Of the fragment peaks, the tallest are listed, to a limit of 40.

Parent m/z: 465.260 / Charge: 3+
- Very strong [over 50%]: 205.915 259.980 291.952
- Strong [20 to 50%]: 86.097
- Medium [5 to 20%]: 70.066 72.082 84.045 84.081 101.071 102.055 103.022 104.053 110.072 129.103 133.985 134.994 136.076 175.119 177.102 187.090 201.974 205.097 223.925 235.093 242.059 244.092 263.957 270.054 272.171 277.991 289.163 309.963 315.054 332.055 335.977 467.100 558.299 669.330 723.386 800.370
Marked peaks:
  70.066 Imm-P
  84.045 Imm-Q-NH3
  86.097 Imm-L/I
  101.071 a2
  175.119 y1
  272.171 y2
  558.299 y5
  723.386 b8
Interpretation: GAARPAQAIGTQPR - 90%
Formula: C58H100N22O18; Theoretical neutral mass: 1392.7586 Da; Share of listed intensity explained: 18%; Bond coverage: 4 of 13; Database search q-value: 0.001; Residues the ladder does not order: G1-A8, G10-Q12

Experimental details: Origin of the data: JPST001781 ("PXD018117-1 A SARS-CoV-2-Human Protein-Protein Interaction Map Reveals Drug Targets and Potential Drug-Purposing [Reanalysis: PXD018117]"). Tagged SARS-CoV-2 proteins expressed in human cells, affinity purified with interacting host proteins, digested and analysed by LC-MS/MS on a Q Exactive Plus; results processed with MaxQuant. The protease used was trypsin. The mass spectrometer was Q Exactive Plus.